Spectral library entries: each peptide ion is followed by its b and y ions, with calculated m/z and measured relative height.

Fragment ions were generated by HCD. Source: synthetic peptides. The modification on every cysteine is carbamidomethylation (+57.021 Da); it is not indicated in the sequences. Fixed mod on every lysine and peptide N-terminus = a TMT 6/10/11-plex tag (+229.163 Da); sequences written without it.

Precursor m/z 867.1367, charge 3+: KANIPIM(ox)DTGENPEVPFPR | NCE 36
175.119 <60> y1
272.172 <100> y2
294.218 <30> b1^2+
329.736 <70> b2^2+
386.758 <999> b3^2+
419.240 <30> y3
421.232 <20> y7^2+
443.300 <639> b4^2+
491.826 <140> b5^2+
516.293 <400> y4
548.368 <210> b6^2+
587.428 <100> b1
615.361 <280> y5
621.886 <20> b7^2+
658.465 <60> b2
679.399 <60> b8^2+
729.923 <10> b9^2+
758.434 <20> b10^2+
772.508 <390> b3
822.955 <20> b11^2+
841.457 <270> y7
879.977 <20> b12^2+
885.592 <230> b4
955.500 <120> y8
982.645 <10> b5
1084.542 <30> y9
1095.729 <30> b6
1141.564 <110> y10
1242.611 <100> y11
1357.638 <60> y12

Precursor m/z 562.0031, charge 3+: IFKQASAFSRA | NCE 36
246.156 <70> y2
333.188 <70> y3
343.254 <720> b1
424.294 <465> b3^2+
480.257 <116> y4
488.323 <511> b4^2+
490.323 <186> b2
523.842 <441> b5^2+
551.294 <163> y5
567.358 <767> b6^2+
597.843 <209> y9^2+
602.876 <999> b7^2+
638.326 <349> y6
671.377 <837> y10^2+
676.411 <372> b8^2+
709.363 <256> y7
719.927 <349> b9^2+
837.421 <209> y8

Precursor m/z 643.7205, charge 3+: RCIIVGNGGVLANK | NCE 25
337.724 <130> y4^2+
376.276 <130> y1
386.739 <43> b4^2+
436.273 <130> b5^2+
490.319 <391> y2
521.805 <87> b7^2+
550.316 <87> b8^2+
561.356 <652> y3
578.827 <261> b9^2+
579.346 <130> y10^2+
628.361 <999> b10^2+
674.440 <565> y4
684.903 <782> b11^2+
720.421 <434> b12^2+
773.508 <43> y5
777.443 <87> b13^2+
1058.616 <43> y9
1156.646 <43> b9
1255.714 <130> b10

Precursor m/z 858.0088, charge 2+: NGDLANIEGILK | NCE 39
344.213 <220> b1
376.276 <629> y1
401.235 <70> b2
489.360 <430> y2
516.262 <999> b3
602.444 <70> y3
629.346 <290> b4
659.465 <360> y4
700.383 <260> b5
788.508 <240> y5
814.426 <509> b6
901.592 <120> y6
927.510 <140> b7
1015.635 <110> y7
1056.552 <170> b8
1086.672 <100> y8
1113.574 <200> b9
1199.756 <130> y9
1226.658 <110> b10
1339.742 <60> b11
1371.804 <30> y11

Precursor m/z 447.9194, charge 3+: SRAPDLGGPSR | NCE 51
175.119 <828> y1
180.106 <61> y3^2+
237.155 <597> b2^2+
262.151 <158> y2
272.674 <49> b3^2+
317.202 <341> b1
321.200 <49> b4^2+
359.204 <134> y3
378.714 <999> b5^2+
416.225 <183> y4
435.256 <49> b6^2+
463.766 <183> b7^2+
473.247 <536> y5
492.277 <49> b8^2+
584.320 <24> b10^2+
586.331 <463> y6
641.393 <12> b4
701.358 <146> y7
756.420 <73> b5
798.410 <158> y8
869.448 <37> y9
983.547 <12> b8

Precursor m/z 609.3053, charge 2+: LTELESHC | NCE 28
179.048 <180> y1
316.107 <380> y2
343.254 <80> b1
403.139 <340> y3
444.302 <40> b2
520.285 <390> b7^2+
532.182 <30> y4
573.345 <180> b3
645.266 <40> y5
686.429 <170> b4
774.309 <10> y6
815.471 <669> b5
875.356 <50> y7
902.503 <999> b6
1039.562 <80> b7

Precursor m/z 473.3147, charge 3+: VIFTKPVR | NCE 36
175.119 <999> y1
274.187 <50> y2
329.239 <390> b1
364.753 <40> y4^2+
371.240 <200> y3
415.276 <60> y5^2+
442.323 <300> b2
488.811 <150> y6^2+
524.352 <999> b5^2+
545.353 <460> y7^2+
572.878 <50> b6^2+
589.391 <120> b3
622.413 <350> b7^2+
690.439 <80> b4
728.498 <40> y4
829.546 <70> y5
976.614 <140> y6
1089.698 <120> y7

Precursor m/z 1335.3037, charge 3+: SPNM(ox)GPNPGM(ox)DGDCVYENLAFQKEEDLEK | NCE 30
317.202 <285> b1
376.276 <285> y1
618.402 <571> y3
675.333 <143> b4
812.453 <285> y9^2+
847.972 <285> y10^2+
943.451 <571> b7
961.535 <285> y12^2+
1026.057 <143> y13^2+
1107.588 <285> y14^2+
1237.138 <571> y16^2+
1323.162 <999> y18^2+
1359.587 <285> b11
1531.230 <285> y22^2+

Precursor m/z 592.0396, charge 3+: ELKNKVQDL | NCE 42
132.102 <140> y1
247.129 <80> y2
359.213 <999> b1
375.187 <60> y3
415.281 <220> b3^2+
472.297 <600> b2
650.931 <100> b5^2+
651.911 <200> y7^2+
708.453 <260> y8^2+
829.555 <60> b3
831.514 <100> y5
943.598 <60> b4
945.557 <160> y6

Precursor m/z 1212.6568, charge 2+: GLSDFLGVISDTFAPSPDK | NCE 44
287.192 <200> b1
376.276 <500> y1
400.276 <140> b2
487.308 <90> b3
491.303 <30> y2
588.355 <340> y3
602.335 <999> b4
675.387 <80> y4
749.403 <340> b5
772.440 <240> y5
843.477 <60> y6
862.487 <190> b6
919.509 <490> b7
1018.577 <190> b8
1091.593 <10> y8
1131.661 <50> b9
1218.693 <20> b10
1333.720 <50> b11
1434.768 <10> b12

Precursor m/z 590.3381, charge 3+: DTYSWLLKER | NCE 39
175.119 <999> y1
304.162 <100> y2
331.213 <40> y3^2+
345.197 <400> b1
387.755 <120> y4^2+
444.297 <100> y5^2+
446.245 <230> b2
537.337 <100> y6^2+
580.853 <160> y7^2+
609.308 <310> b3
661.419 <110> y3
662.385 <170> y8^2+
696.340 <679> b4
712.909 <559> y9^2+
733.426 <210> b8^2+
774.503 <170> y4
797.948 <440> b9^2+
882.419 <310> b5
887.588 <100> y5
995.504 <150> b6
1073.667 <50> y6
1108.588 <50> b7
1160.699 <50> y7

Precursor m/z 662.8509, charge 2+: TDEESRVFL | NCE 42
132.102 <67> y1
279.170 <415> y2
331.218 <404> b1
446.245 <965> b2
474.235 <763> b6^2+
523.769 <90> b7^2+
534.340 <90> y4
575.287 <651> b3
597.304 <135> b8^2+
621.372 <797> y5
704.330 <999> b4
750.414 <191> y6
791.362 <393> b5
879.457 <517> y7
994.484 <213> y8

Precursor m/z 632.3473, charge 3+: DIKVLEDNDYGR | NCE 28
175.119 <60> y1
345.197 <80> b1
395.204 <689> y3
408.273 <60> b3^2+
457.807 <110> b4^2+
514.349 <110> b5^2+
578.871 <100> b6^2+
624.274 <210> y5
636.384 <450> b7^2+
693.406 <30> b8^2+
719.380 <30> y10^2+
739.301 <40> y6
750.919 <999> b9^2+
775.922 <110> y11^2+
832.451 <40> b10^2+
860.962 <70> b11^2+
868.343 <40> y7
981.427 <30> y8